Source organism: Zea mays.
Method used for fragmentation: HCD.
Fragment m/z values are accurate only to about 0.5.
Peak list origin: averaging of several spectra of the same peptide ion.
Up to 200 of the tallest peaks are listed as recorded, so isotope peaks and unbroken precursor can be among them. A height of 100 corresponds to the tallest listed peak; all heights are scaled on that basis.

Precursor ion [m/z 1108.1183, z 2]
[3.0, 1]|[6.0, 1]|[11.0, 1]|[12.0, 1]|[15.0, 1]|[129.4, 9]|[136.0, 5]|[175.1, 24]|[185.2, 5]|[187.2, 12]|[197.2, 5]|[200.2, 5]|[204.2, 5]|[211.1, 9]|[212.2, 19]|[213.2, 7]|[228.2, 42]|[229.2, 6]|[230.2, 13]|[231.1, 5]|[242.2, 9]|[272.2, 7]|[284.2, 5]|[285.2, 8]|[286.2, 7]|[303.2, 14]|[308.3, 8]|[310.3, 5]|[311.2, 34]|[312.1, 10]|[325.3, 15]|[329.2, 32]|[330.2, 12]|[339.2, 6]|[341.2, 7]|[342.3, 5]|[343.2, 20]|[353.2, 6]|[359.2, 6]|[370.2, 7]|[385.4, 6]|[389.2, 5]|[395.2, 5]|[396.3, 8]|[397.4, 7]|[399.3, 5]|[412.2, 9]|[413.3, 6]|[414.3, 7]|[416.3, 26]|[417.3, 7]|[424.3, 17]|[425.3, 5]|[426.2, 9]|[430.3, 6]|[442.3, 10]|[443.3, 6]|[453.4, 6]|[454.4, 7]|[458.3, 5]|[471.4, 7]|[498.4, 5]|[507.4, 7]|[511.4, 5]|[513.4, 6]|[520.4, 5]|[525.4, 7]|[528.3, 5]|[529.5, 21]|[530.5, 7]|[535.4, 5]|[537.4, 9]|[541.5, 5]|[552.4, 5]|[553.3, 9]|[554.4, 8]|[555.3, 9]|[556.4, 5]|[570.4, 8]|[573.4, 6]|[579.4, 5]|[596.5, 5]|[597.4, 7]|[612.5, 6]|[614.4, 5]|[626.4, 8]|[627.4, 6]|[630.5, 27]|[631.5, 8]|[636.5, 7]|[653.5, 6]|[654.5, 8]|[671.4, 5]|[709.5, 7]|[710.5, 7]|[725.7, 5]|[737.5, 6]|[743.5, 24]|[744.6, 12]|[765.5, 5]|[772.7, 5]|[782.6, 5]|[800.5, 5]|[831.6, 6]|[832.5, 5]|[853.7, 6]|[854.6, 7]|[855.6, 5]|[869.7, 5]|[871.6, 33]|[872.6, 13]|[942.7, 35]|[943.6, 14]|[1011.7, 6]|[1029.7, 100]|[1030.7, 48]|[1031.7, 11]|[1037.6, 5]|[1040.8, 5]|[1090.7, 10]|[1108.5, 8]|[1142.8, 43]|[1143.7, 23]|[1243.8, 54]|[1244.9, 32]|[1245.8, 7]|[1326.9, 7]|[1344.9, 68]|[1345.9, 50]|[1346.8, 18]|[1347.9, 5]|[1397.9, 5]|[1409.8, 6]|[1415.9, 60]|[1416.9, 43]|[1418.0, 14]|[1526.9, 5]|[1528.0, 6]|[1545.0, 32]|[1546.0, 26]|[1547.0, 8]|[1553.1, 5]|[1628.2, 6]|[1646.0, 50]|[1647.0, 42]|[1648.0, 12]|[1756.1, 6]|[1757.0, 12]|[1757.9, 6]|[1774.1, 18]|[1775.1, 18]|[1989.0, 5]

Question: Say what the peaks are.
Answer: 1029.7 = y(9) | 1344.9 = y(12) | 1415.9 = y(13) | 1243.8 = y(11) | 1345.9 = y(12) M+1 | 1646.0 = y(15) | 1030.7 = y(9) M+1 | 1142.8 = y(10) | 1416.9 = y(13) M+1 | 1647.0 = y(15) M+1 | 228.2 = b(2) | 942.7 = y(8) | 311.2 = b(3)-H2O | 871.6 = b(8) or y(7) | 1244.9 = y(11) M+1 | 329.2 = b(3) | 1545.0 = y(14) | 630.5 = y(5) | 1546.0 = y(14) M+1 | 416.3 = y(3) | 175.1 = y(1) | 743.5 = y(6) | 1143.7 = y(10) M+1 | 529.5 = y(4) | 1774.1 = y(16) | 1775.1 = y(16) M+1 | 424.3 = b(4)-H2O | 943.6 = y(8) M+1 | 303.2 = y(2) | 1757.0 = y(16)-NH3 | 744.6 = y(6) M+1 | 442.3 = b(4) | 211.1 = b(2)-NH3 | 553.3 = b(5)-NH3 | 570.4 = b(5) | 285.2 = y(2)-H2O | 654.5 = b(6)-NH3 | 631.5 = y(5) M+1 | 530.5 = y(4) M+1 | 417.3 = y(3) M+1 | 414.3 = a(4) | 1757.9 = y(16)-NH3 M+1 | 653.5 = b(6)-H2O | 1011.7 = y(9)-H2O | 1756.1 = y(16)-H2O | 1528.0 = y(14)-NH3 | 612.5 = y(5)-H2O | 782.6 = b(7)-H2O | 200.2 = a(2) | 671.4 = b(6) | 552.4 = b(5)-H2O | 1526.9 = y(14)-H2O | 800.5 = b(7) | 1397.9 = y(13)-H2O | 511.4 = y(4)-H2O | 399.3 = y(3)-NH3

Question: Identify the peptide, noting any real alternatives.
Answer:
1. VQTLQTEATTLSAQLTLLQR - high

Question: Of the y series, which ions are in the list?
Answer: y1, y2, y3, y4, y5, y6, y8, y9, y10, y11, y12, y13, y14, y15 and y16.

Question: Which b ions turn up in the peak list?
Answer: b2, b3, b4, b5, b6 and b7.